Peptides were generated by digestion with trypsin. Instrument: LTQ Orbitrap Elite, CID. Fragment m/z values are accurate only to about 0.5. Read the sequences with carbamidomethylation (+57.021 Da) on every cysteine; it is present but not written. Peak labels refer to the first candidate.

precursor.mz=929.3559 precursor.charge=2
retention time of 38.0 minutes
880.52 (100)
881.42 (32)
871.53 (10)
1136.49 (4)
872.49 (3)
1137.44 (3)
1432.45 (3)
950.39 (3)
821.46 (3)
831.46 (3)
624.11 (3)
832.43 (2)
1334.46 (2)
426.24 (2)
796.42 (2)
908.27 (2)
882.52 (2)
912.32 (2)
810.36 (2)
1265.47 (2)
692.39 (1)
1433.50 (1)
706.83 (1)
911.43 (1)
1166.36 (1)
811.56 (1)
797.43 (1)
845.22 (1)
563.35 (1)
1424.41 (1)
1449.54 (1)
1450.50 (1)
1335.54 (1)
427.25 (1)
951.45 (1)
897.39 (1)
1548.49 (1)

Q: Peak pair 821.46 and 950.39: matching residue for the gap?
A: The gap comes to 128.93. The residue that fits is glutamate (E), residue mass 129.04.

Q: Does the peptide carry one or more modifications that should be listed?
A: Yes, namely phosphorylation on S6.

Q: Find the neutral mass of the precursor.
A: 1856.697 Da, which is the difference m/z − 1.00728 multiplied by 2.

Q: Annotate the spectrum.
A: 821.46 -> y7, 950.39 -> y8 +E, 1136.49 -> y10 +GE, 1432.45 -> y12 +S[+79.9663]E, 426.24 -> b5, 908.27 -> b9, 1166.36 -> b11 +EE, 1334.46 -> y12-H3PO4, 1449.54 -> y13-H3PO4, 796.42 -> y15-H3PO4(2+), 871.53 -> y16-H2O(2+), 810.36 -> b9-H3PO4, 880.52 -> prec-H3PO4(2+), 951.45 -> y8 isotope, 1137.44 -> y10 isotope, 1335.54 -> y12-H3PO4 isotope, 1433.50 -> y12 isotope, 1450.50 -> y13-H3PO4 isotope

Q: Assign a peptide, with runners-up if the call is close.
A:
- PAAADS[+79.9663]EGEEEEEDTAK (strong, 90%)

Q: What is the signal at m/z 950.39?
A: m/z 950.39: y8, the last 8 residues (EEEEDTAK), charge 1+.

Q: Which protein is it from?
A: ATP-binding cassette sub-family F member 1 (Abcf1, Q6P542), residues 189 to 205.

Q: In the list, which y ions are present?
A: y7, y8, y10 and y12.